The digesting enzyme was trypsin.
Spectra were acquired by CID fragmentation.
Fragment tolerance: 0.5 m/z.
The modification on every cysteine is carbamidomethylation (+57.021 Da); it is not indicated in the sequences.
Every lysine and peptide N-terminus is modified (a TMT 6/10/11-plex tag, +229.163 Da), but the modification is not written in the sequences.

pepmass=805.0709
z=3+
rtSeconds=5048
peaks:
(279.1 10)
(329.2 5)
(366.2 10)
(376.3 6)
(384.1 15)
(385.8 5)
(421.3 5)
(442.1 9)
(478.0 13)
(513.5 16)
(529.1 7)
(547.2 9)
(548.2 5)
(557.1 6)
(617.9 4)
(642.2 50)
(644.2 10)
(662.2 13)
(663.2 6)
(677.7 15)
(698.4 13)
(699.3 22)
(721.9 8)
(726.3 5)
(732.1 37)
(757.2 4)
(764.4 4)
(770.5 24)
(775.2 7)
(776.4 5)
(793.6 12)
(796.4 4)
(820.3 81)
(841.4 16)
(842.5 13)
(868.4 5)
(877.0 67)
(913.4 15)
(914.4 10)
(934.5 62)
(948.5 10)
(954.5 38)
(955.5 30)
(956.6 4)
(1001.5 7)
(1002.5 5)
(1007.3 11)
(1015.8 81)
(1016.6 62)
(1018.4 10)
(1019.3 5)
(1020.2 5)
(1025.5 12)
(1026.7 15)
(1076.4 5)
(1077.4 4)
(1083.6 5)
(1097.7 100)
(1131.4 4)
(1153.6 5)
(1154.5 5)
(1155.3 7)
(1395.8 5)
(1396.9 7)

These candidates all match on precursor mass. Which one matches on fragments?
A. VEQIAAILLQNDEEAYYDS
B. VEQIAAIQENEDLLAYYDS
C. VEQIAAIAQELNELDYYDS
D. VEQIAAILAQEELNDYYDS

C, sequence VEQIAAIAQELNELDYYDS. The number of matched b and y ions is 8 for A, 8 for B, 14 for C and 11 for D.

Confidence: 0.99
Fragment assignments:
329.2 b1
366.2 y3-H2O
384.1 y3
478.0 b7²⁺
513.5 b8²⁺
529.1 y4-H2O
547.2 y4
642.2 b10²⁺
644.2 y5-H2O
662.2 y5
663.2 y5 isotope
698.4 b11²⁺
699.3 b4
757.2 y6-H2O
770.5 b5
775.2 y6
820.3 b13²⁺
841.4 b6
877.0 b14²⁺
934.5 b15²⁺
954.5 b7
1015.8 b16²⁺
1018.4 y8
1019.3 y8 isotope
1025.5 b8
1131.4 y9
1153.6 b9
1395.8 b11